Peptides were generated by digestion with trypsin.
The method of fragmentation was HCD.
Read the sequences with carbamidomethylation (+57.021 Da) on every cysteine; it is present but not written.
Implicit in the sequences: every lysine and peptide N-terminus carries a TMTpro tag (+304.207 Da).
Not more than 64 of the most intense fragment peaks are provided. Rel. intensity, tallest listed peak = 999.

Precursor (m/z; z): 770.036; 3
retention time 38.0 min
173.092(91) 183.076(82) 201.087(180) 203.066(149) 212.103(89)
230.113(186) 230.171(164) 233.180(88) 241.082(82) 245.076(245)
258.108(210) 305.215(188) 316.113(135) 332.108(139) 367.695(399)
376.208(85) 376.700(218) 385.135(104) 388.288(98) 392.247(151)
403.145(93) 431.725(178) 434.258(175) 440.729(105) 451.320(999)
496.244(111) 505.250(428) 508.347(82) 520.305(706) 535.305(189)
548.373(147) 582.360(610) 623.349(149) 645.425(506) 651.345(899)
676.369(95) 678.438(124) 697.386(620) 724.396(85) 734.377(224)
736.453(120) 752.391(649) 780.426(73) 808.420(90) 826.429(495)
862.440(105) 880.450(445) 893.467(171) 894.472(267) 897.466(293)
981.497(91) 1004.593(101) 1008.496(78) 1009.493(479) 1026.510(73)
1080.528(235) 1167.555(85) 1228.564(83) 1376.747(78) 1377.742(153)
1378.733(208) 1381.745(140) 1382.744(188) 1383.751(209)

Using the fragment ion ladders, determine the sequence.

The precursor appears at m/z 770.036 with charge 3+; its neutral mass is 2307.086 Da.

Reading from the C-terminal end, the y series starts at water plus a proton (19.018):
y1 451.320: +432.302 = K(+304.21)
y2 582.360: +131.040 = M
y3 697.386: +115.026 = D
y4 826.429: +129.043 = E
y5 897.466: +71.037 = A
y6 1026.510: +129.044 = E
y8 1228.564: +202.054 = a mass that would fit D + S
Subtracting the last y ion from MH+: 1079.53 = an unresolved gap

Beginning at a proton (1.007), read the b ions from the N-terminus:
b1 392.247: +391.240 = S with the terminal +304.21
b2 520.305: +128.058 = Q
b3 651.345: +131.040 = M
b4 752.391: +101.046 = T
b5 880.450: +128.059 = Q
b6 1009.493: +129.043 = E
b7 1080.528: +71.035 = A
b8 1167.555: +87.027 = S

b 1167.555 plus y 1026.510 differs from the neutral mass plus two protons by 115.04 = D

This spectrum was matched to SQMTQEASDEAEDMK, which has a computed mass of 2307.086 Da.

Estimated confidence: 0.99
Fragment annotation:
- 451.320: y(1)
- 651.345: b(3)
- 520.305: b(2)
- 752.391: b(4)
- 697.386: y(3)
- 582.360: y(2)
- 826.429: y(4)
- 1009.493: b(6)
- 880.450: b(5)
- 897.466: y(5)
- 245.076: internal-DE
- 1080.528: b(7)
- 734.377: b(4)-H2O
- 258.108: internal-QE
- 305.215: cleaved tag
- 230.113: internal-TQ
- 201.087: internal-EA
- 392.247: b(1)
- 203.066: internal-SD
- 623.349: a(3)
- 332.108: internal-SDE
- 316.113: internal-DEA
- 862.440: b(5)-H2O
- 403.145: internal-EASD
- 173.092: internal-EA-CO
- 981.497: a(6)
- 808.420: y(4)-H2O
- 212.103: internal-TQ-H2O
- 1167.555: b(8)
- 724.396: a(4)
- 1228.564: y(8)
- 183.076: internal-EA-H2O
- 1008.496: y(6)-H2O
- 1026.510: y(6)